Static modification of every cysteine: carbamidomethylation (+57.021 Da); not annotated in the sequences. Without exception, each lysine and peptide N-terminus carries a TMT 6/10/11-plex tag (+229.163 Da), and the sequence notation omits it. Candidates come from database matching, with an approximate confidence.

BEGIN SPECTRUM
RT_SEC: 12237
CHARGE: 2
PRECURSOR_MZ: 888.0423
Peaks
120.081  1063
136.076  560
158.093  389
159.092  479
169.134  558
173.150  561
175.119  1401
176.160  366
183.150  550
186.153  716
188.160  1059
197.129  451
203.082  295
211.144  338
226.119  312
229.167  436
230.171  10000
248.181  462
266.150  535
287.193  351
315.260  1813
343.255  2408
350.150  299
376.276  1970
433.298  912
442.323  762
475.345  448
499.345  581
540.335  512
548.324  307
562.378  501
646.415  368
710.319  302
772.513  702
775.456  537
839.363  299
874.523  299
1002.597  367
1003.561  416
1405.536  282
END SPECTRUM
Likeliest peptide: IVGFEVEPLSVK (0.99)
Mods: only the fixed ones; Calculated monoisotopic mass: 1774.0646 Da; Error: +3.1 ppm; Matched intensity: 63%; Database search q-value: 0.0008
Ions assigned: 230.171 -> whole tag, 343.255 -> b1, 376.276 -> y1, 315.260 -> a1, 120.081 -> imm(F), 442.323 -> b2, 772.513 -> y5, 499.345 -> b3, 775.456 -> b5, 562.378 -> y3, 475.345 -> y2, 1003.561 -> b7, 646.415 -> b4, 874.523 -> b6

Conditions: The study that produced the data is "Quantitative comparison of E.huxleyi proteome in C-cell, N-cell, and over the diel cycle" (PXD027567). Species of origin: Emiliania huxleyi. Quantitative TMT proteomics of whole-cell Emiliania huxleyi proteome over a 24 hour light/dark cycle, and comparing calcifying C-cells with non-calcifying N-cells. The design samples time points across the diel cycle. Protease: trypsin. Mass spectrometer: Q Exactive HF. Fragmentation method: HCD.